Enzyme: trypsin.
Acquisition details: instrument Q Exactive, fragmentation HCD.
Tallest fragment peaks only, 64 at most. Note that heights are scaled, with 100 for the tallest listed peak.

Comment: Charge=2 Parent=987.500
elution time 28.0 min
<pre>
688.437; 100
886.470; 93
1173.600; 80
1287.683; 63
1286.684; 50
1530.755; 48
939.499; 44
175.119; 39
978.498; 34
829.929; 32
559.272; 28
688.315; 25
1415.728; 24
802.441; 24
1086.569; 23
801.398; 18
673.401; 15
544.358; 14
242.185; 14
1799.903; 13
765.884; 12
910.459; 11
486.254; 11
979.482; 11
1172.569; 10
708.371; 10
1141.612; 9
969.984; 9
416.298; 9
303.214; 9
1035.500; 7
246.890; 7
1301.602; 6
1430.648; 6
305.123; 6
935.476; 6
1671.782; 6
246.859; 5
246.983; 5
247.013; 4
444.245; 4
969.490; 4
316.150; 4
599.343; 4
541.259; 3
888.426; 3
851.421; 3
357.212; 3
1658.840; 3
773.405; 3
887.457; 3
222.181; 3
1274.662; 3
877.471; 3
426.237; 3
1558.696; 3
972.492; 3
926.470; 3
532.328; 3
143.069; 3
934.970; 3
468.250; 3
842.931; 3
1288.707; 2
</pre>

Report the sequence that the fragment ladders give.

The neutral mass of the precursor (m/z 987.500, 2+) is 1972.985 Da.

In the y series, reading runs from the C-terminus and begins at water plus a proton (19.018):
y1 175.119: +156.101 = R
y2 303.214: +128.095 = K
y3 416.298: +113.084 = L/I
y4 544.358: +128.060 = Q
y5 673.401: +129.043 = E
y6 802.441: +129.040 = E
y7 939.499: +137.058 = H
y8 1086.569: +147.070 = F
y9 1173.600: +87.031 = S
y10 1286.684: +113.084 = L/I
y11 1415.728: +129.044 = E
y12 1530.755: +115.027 = D
y13 1658.840: +128.085 = K
Mass difference, last y ion to MH+: 315.15 = residues left unassigned

Starting from a proton (1.007), the b series reads from the N-terminus:
b ion 316.150: +315.143 = residues left unassigned
b ion 444.245: +128.095 = K
b ion 559.272: +115.027 = D
b ion 688.315: +129.043 = E
b ion 801.398: +113.083 = L/I
b ion 888.426: +87.028 = S
b ion 1035.500: +147.074 = F
b ion 1172.569: +137.069 = H
b ion 1301.602: +129.033 = E
b ion 1430.648: +129.046 = E
b ion 1558.696: +128.048 = Q
b ion 1671.782: +113.086 = L/I
Taking water and the last b ion from MH+ leaves 284.20 = a gap (could be K + R, in either order)

That gives [315.143]KDELSFHEEQLKR; these steps do not settle the rest. L = Leu or Ile.

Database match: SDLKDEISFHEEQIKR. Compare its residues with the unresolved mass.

315.143 Da is SDL, whose residues add up to 315.143.
The whole peptide comes to 1972.985 Da, against 1972.985 measured.

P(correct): 99%
Labelled peaks:
y14++	886.470
y9+	1173.600
y10+ isotope	1287.683
y10+	1286.684
y12+	1530.755
y7+	939.499
y1+	175.119
precursor-H2O++	978.498
y13++	829.929
b5+	559.272
b6+	688.315
y11+	1415.728
y6+	802.441
y8+	1086.569
b7+	801.398
y5+	673.401
y4+	544.358
int LK	242.185
y12++	765.884
int LKDE	486.254
b10+	1172.569
y11++	708.371
y3+	416.298
y2+	303.214
b9+	1035.500
b11+	1301.602
b12+	1430.648
y15-NH3++	935.476
b14+	1671.782
b4+	444.245
b3+	316.150
b5-H2O+	541.259
b8+	888.426
int DLK	357.212
y13+	1658.840
a7+	773.405
y14-H2O++	877.471
b4-H2O+	426.237
b13+	1558.696
y15-H2O++	934.970